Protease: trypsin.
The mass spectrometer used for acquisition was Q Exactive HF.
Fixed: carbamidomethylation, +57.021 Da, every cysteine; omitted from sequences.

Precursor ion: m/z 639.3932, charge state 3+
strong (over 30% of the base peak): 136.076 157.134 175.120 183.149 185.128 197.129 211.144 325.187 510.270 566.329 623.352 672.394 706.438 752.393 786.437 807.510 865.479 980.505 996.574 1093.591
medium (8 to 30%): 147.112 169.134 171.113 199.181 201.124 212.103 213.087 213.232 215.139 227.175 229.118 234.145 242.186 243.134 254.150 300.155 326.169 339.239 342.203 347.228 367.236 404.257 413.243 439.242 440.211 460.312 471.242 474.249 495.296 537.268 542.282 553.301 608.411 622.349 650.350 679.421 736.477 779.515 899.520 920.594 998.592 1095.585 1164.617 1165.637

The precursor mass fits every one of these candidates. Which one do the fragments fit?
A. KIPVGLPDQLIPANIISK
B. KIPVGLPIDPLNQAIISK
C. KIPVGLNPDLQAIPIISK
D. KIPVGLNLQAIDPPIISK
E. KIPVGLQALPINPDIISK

E

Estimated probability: 99%
Fragment assignments: 996.574 [y9], 672.394 [y6], 807.510 [b8], 786.437 [y7], 325.187 [internal PIN], 566.329 [internal PVGLQA], 211.144 [b4-NH3++], 326.169 [internal PDI], 537.268 [internal PINPD], 367.236 [internal IPVG], 495.296 [internal PVGLQ], 147.112 [y1], 234.145 [y2], 650.350 [internal PINPDI], 736.477 [b7], 460.312 [y4], 440.211 [internal INPD], 779.515 [a8], 608.411 [b6], 899.520 [y8], 254.150 [internal PVG], 242.186 [b2], 920.594 [b9], 347.228 [y3], 342.203 [internal DII], 404.257 [b8++], 339.239 [b3]